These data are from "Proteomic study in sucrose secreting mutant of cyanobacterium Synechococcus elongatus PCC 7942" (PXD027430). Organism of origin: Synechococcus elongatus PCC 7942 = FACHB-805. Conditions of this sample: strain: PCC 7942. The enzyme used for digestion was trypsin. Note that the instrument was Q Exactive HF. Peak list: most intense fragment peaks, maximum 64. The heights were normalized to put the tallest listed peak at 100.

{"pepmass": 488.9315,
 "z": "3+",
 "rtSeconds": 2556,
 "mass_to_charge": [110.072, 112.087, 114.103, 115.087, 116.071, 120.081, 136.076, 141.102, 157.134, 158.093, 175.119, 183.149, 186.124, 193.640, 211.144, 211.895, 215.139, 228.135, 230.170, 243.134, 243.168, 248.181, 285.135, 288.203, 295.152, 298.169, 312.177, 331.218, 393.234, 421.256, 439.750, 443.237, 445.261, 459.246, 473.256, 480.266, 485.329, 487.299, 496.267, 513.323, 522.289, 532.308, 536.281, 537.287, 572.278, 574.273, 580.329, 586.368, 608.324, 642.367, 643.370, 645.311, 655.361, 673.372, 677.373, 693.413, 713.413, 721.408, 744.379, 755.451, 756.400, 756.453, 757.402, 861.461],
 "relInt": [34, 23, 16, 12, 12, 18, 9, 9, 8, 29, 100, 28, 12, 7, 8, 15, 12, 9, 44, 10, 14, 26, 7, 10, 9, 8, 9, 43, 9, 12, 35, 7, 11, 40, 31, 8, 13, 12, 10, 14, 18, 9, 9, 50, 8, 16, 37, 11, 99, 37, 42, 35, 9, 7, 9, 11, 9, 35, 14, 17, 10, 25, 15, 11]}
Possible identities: {"(tmt)-YSGALVADFHR": "99%"}
Modifications: a TMT 6/10/11-plex tag on the N-terminus
Calculated mass: 1463.7724 Da
Explained intensity: 50%
Bonds covered: 10 of 10
Source protein: Fructose-1,6-bisphosphatase class 1 (fbp, Q59943)
Residues: 252-262
Protein's organism: Synechococcus elongatus
Assignments:
175.119: y1
312.177: y2
459.246: y3
574.273: y4
645.311: y5
744.379: y6
393.234: b1
480.266: b2
537.287: b3
608.324: b4
721.408: b5
158.093: y1-NH3
295.152: y2-NH3
580.329: a4
693.413: a5
285.135: internal-FH
110.072: H immonium
112.087: R-NH3 immonium
120.081: F immonium
136.076: Y immonium
230.170: intact tag
Probable second peptide in the scan: (tmt)-GGEISVRDFVR [z=3] - y3 421.256, b3 473.256, y4 536.281, b5 673.372